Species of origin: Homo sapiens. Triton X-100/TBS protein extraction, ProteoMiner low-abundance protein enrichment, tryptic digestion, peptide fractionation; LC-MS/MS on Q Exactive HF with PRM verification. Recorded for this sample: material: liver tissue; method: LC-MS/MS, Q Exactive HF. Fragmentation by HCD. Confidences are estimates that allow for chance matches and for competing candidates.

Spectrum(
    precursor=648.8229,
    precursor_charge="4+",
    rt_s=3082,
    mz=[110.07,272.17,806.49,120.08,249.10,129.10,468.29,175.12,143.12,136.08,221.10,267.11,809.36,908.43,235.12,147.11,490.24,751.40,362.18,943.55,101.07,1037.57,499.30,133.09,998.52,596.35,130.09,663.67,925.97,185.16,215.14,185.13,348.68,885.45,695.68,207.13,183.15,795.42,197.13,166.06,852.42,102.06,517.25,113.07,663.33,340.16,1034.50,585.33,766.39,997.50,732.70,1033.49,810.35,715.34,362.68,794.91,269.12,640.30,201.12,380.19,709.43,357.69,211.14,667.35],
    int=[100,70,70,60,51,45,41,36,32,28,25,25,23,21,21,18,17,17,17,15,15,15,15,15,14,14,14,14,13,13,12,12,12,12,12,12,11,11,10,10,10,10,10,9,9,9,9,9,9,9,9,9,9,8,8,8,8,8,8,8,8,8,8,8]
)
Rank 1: EHLQPHFDSPAFQDHPLQPPVR
Probability: 99%
PTMs: none
Mass error: -1.7 ppm
Explained intensity: 56%
Bond coverage: 15 of 21
Source protein: E3 ubiquitin/ISG15 ligase TRIM25 (TRIM25, Q14258)
Position in protein: 129-150
Protein's organism: Homo sapiens
Neutral mass: 2591.262 Da
Residues the ladder does not order: E1-H2, P10-A11, F12-D14, P19-V21
Peak annotations: y1 at 175.12; y4 at 468.29; y5 at 596.35; y6 at 709.43; y7 at 806.49; y8 at 943.55; y11^2 at 667.35; y13^2 at 751.40; y14^2 at 794.91; y15^2 at 852.42; y16^2 at 925.97; y17^3 at 663.33; y18^3 at 695.68; b2 at 267.11; b3 at 380.19; y18-17^2 at 1034.50; b2-18 at 249.10; b3-18 at 362.18; b4-18 at 490.24; b6-18^2 at 362.68; a1 at 102.06; internal-PL-28 at 183.15; internal-PV at 197.13; internal-PH-28 at 207.13; internal-PL at 211.14; internal-PH at 235.12; immonium Q at 101.07; immonium H at 110.07; immonium F at 120.08; y17^3 M+1 at 663.67; y14^2 M+1 at 795.42